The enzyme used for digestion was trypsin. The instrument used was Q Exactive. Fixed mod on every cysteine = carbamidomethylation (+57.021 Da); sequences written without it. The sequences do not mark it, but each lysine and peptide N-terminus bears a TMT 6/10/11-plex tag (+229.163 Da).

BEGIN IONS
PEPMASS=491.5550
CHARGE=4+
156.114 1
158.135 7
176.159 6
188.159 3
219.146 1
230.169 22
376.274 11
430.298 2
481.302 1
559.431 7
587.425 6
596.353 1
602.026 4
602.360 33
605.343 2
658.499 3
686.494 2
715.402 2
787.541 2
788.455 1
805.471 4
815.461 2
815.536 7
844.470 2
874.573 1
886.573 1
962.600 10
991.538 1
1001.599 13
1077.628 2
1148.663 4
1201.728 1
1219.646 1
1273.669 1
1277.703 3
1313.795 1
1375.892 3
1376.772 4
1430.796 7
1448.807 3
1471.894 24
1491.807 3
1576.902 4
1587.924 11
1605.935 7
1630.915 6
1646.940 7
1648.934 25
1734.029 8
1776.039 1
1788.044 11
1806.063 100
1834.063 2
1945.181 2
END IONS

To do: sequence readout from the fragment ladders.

Precursor record: m/z 491.5550 | charge 4+ | neutral mass 1962.191 Da.

y ladder, read from the C-terminal end, beginning with water plus a proton (19.018):
y1 376.274: +357.256 = K(+229.16)
y3 605.343: +229.069 = a gap consistent with D + N
y4 962.600: +357.257 = K(+229.16)
y5 1077.628: +115.028 = D
y6 1148.663: +71.035 = A
y7 1277.703: +129.040 = E
y8 1376.772: +99.069 = V
Remainder from the last y ion to MH+: 586.43 = K(+229.16) with the terminal +229.16

From a start of one proton (1.007), the b ions read from the N-terminal end:
b1 587.425: +586.418 = K(+229.16) with the terminal +229.16
b2 686.494: +99.069 = V
b3 815.536: +129.042 = E
b4 886.573: +71.037 = A
b5 1001.599: +115.026 = D
b(n) 1587.924: +586.325 = a gap of unknown composition
What is left from the last b ion to MH+ less water: 357.26 = K(+229.16)

Reading, N- to C-terminus: KVEADK[229.069 Da]K (unresolved stretches are given as masses).

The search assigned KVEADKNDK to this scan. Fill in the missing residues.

- ND: calculated 229.070, observed 229.069
The peptide's calculated mass is 1962.192 Da.

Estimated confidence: 99%
Ion assignments: 376.274 is y1, 605.343 is y3, 962.600 is y4, 1077.628 is y5, 1148.663 is y6, 1277.703 is y7, 1376.772 is y8, 587.425 is b1, 686.494 is b2, 815.536 is b3, 886.573 is b4, 1001.599 is b5, 1587.924 is b8, 559.431 is a1, 658.499 is a2, 787.541 is a3, 230.169 is whole tag